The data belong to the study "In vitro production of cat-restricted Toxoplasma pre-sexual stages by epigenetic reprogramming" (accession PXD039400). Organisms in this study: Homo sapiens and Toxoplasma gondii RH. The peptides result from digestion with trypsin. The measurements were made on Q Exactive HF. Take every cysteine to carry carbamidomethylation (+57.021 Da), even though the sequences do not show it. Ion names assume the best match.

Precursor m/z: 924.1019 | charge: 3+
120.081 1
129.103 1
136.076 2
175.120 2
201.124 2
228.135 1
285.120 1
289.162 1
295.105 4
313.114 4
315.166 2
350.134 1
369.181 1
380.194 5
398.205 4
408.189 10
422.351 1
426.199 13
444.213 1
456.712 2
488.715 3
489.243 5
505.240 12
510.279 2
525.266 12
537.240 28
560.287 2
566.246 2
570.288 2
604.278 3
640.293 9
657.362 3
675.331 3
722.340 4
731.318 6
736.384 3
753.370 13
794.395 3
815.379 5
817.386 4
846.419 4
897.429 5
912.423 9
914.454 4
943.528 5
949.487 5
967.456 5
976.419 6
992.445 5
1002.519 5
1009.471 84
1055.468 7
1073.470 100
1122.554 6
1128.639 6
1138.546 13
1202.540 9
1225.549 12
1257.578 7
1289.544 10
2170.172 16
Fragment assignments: y(1) +R (175.12), y(2) +N (289.16), y(4) +AE (489.24), y(5) +D (604.28), y(8) +PM(ox)Q (976.42), y(8)++ (488.72), y(9) +P (1073.47), y(9)++ (537.24), y(11) +SE (1289.54), y(13)++ +TA (731.32), y(18)++ (1009.47), b(4) (313.11), b(5) +I (426.20), b(6) +V (525.27), b(7) +D (640.29), b(8) +L (753.37), y(8)-CH4SO (912.42), y(8)-CH4SO++ (456.71), y(9)-H2O (1055.47), y(9)-CH4SO++ (505.24), y(11)-CH4SO (1225.55), b(4)-H2O (295.11), b(5)-H2O (408.19), b(10)-H2O (949.49), a(4) (285.12), a(5) (398.21), int SI (201.12), int TVN (315.17), int TVNE (444.21)
Top candidate: AN(-nh3)GSIVDLLTVNETASEPPM(ox)QDAENR
Reliability: 0.70
Alternatives: nothing close